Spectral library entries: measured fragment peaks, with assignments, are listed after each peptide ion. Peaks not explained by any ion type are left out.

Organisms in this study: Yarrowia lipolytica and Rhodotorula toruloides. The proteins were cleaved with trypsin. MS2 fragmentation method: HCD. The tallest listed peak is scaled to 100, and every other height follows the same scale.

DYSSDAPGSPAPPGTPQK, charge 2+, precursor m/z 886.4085
  (1133.600 100) <y12>
  (724.403 55) <y7>
  (892.492 39) <y9>
  (567.304 20) <y12++>
  (639.230 13) <b6>
  (372.226 13) <y3>
  (251.103 10) <a2>
  (279.098 9) <b2>
  (1204.642 9) <y13>
  (621.217 8) <b6-H2O>
  (1036.547 8) <y11>
  (1115.587 7) <y12-H2O>
  (979.526 7) <y10>
  (1048.422 7) <b11>
  (602.822 6) <y13++>
  (1319.662 6) <y14>
  (880.331 6) <b9>
  (706.390 6) <y7-H2O>
  (366.131 5) <b3>
  (568.195 5) <b5>
  (290.100 5) <int SSD>
  (877.408 5) <precursor-H2O++>
  (410.202 5) <int PGSPA>
  (627.351 4) <y6>
  (550.182 4) <b5-H2O>
  (226.119 4) <int PQ>
  (242.114 4) <int PGS>
  (435.152 4) <b4-H2O>
  (348.119 3) <b3-H2O>
  (795.436 3) <y8>
  (1030.416 3) <b11-H2O>
Est. probability: 99%

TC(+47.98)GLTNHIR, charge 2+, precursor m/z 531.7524
  (405.731 100) <y7++>
  (640.351 32) <y5>
  (481.228 22) <y8++>
  (320.679 17) <y5++>
  (395.158 12) <a4>
  (539.303 11) <y4>
  (377.221 10) <y6++>
  (175.118 9) <y1>
  (396.726 7) <y7-H2O++>
  (310.069 7) <b3>
  (425.260 6) <y3>
  (522.747 5) <precursor-H2O++>
  (288.202 5) <y2>
  (397.219 5) <y7-NH3++>
  (961.450 3) <y8>
  (753.434 3) <y6>
  (472.223 2) <y8-H2O++>
  (810.459 2) <y7>
  (423.153 2) <b4>
  (623.326 2) <y5-NH3>
  (524.201 2) <b5>
  (312.166 1) <y5-NH3++>
  (472.715 1) <y8-NH3++>
  (888.386 1) <b8>
  (322.105 1) <int C(+47.98)GL>
  (270.153 1) <y4++>
  (253.047 1) <b2>
Est. probability: 90%

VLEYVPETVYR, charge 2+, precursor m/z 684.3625
  (764.394 100) <y6>
  (1155.566 35) <y9>
  (1026.524 25) <y8>
  (185.164 22) <a2>
  (213.159 20) <b2>
  (863.461 19) <y7>
  (342.201 13) <b3>
  (505.266 12) <b4>
  (173.128 9) <int TV-CO>
  (382.699 8) <y6++>
  (406.197 6) <int LEY>
  (477.269 5) <a4>
  (293.111 5) <int EY>
  (576.336 4) <a5>
  (392.182 4) <int EYV>
  (201.123 4) <int TV>
  (747.369 4) <y6-NH3>
  (136.075 4) <imm. Y>
  (604.330 3) <b5>
  (243.133 3) <int LE>
Est. probability: 99%

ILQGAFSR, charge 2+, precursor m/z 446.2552
  (665.336 100) <y6>
  (120.079 100) <imm. F>
  (537.277 68) <y5>
  (199.179 53) <a2>
  (242.148 29) <int LQ>
  (778.416 27) <y7>
  (324.165 26) <y6-H2O++>
  (175.117 19) <y1>
  (648.309 18) <y6-NH3>
  (227.174 15) <b2>
  (262.149 11) <y2>
  (409.219 10) <y3>
  (647.325 8) <y6-H2O>
  (389.713 7) <y7++>
Est. probability: 99%

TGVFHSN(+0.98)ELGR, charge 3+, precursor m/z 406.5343
  (676.336 100) <y6>
  (120.081 94) <imm. F>
  (110.071 71) <imm. H>
  (550.270 56) <y10-NH3++>
  (558.783 52) <y10++>
  (474.273 41) <y4>
  (480.736 38) <y8++>
  (175.120 37) <y1>
  (398.195 36) <y7-H2O++>
  (285.137 36) <int FH>
  (589.304 36) <y5>
  (813.399 25) <y7>
  (159.077 23) <b2>
  (232.141 18) <y2>
  (530.267 17) <y9++>
Est. probability: 99%

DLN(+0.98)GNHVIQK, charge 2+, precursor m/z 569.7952
  (201.122 100) <a2>
  (910.473 60) <y8>
  (341.217 45) <int VIQ>
  (455.739 38) <y8++>
  (864.419 37) <b8>
  (147.112 31) <y1>
  (751.336 29) <b7>
  (992.477 28) <b9>
  (795.445 25) <y7>
  (512.282 25) <y9++>
  (561.282 24) <precursor-NH3++>
  (129.101 21) <y1-H2O>
  (275.170 20) <y2>
  (229.117 20) <b2>
  (398.226 19) <y7++>
  (388.255 18) <y3>
  (258.143 17) <y2-NH3>
  (560.791 17) <precursor-H2O++>
  (652.267 15) <b6>
  (130.085 14) <y1-NH3>
  (344.145 12) <b3>
  (257.159 10) <y2-H2O>
  (893.446 9) <y8-NH3>
  (624.382 9) <y5>
  (487.323 8) <y4>
  (408.196 7) <int GNHV>
  (424.159 6) <int N(+0.98)GNH>
Est. probability: 99%